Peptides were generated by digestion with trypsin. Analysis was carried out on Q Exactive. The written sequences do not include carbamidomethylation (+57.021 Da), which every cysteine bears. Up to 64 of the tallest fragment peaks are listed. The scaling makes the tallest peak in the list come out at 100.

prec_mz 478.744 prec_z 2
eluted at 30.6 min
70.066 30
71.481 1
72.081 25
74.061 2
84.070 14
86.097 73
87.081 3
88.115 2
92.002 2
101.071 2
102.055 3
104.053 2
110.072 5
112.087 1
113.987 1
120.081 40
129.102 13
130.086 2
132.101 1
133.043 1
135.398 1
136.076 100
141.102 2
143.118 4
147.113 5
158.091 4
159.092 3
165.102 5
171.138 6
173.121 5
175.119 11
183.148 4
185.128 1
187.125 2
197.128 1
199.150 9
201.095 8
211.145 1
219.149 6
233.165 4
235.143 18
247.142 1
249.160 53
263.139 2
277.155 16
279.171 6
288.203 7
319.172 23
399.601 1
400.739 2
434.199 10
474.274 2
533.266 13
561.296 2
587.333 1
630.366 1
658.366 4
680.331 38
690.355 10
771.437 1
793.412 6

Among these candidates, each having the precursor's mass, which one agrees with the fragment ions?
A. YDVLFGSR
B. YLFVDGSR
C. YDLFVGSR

B fits best. b and y ions that find a matching peak: 3 for A, 7 for B and 3 for C.

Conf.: 0.99
Marked peaks: y1 175.119, y3 319.172, y4 434.199, y5 533.266, y6 680.331, y7 793.412, b2 277.155, y1-NH3 158.091, a2 249.160, internal FV-CO 219.149, internal FV 247.142, Imm-V 72.081, Imm-L/I 86.097, Imm-R-NH3 112.087, Imm-F 120.081, Imm-Y 136.076